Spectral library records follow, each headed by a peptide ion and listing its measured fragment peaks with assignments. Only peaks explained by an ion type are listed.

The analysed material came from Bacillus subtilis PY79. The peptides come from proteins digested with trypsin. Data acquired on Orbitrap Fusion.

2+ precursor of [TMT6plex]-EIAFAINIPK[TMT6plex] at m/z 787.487
120.081: 75 <Imm-F>
230.171: 1000 <intact tag>
331.219: 53 <a1>
359.214: 134 <b1>
376.277: 914 <y1>
444.304: 45 <a2>
472.298: 104 <b2>
473.330: 360 <y2>
543.335: 128 <b3>
690.405: 155 <b4>
761.441: 221 <b5>
874.526: 95 <b6>
988.568: 162 <b7>
Confidence in the match: confident, 99%

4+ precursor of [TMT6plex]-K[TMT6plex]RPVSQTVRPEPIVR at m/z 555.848
158.093: 10 <y1-17>
175.120: 64 <y1>
230.171: 49 <intact tag>
484.326: 74 <y4>
710.423: 84 <y6>
743.532: 15 <b2>
849.496: 11 <y7-17>
1227.798: 45 <a7>
1255.793: 42 <b7>
1477.854: 66 <y13>
1482.968: 14 <a9>
1493.937: 96 <b9-17>
1510.964: 38 <b9>
1709.065: 72 <a11>
1720.032: 55 <b11-17>
1737.060: 131 <b11>
1834.111: 39 <b12>
1919.202: 198 <a13>
1947.199: 82 <b13>
2220.376: 1000 <parent>
Confidence in the match: confident, 99%

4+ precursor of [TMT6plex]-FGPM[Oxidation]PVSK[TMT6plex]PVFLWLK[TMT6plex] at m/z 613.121
120.081: 87 <Imm-F>
159.092: 217 <Imm-W>
169.134: 185 <int. PV-28>
197.129: 87 <int. PV>
230.171: 471 <intact tag>
344.197: 59 <int. PVF>
349.245: 45 <a1>
376.277: 579 <y1>
377.240: 79 <b1>
434.262: 1000 <b2>
445.299: 121 <int. SK[TMT6plex]>
489.362: 467 <y2>
531.315: 114 <b3>
641.421: 158 <int. PVSK[TMT6plex]>
675.442: 369 <y3>
678.351: 344 <b4>
757.948: 57 <b10^2+>
935.597: 69 <y5>
1131.716: 164 <y7>
1254.766: 217 <b8-64>
1318.764: 164 <b8>
1450.889: 126 <b10-64>
1576.011: 370 <y9>
1597.956: 200 <b11-64>
1633.960: 68 <a11>
1661.957: 151 <b11>
1711.041: 106 <b12-64>
1772.130: 381 <y11>
1775.040: 78 <b12>
1897.119: 43 <b13-64>
Confidence in the match: confident, 99%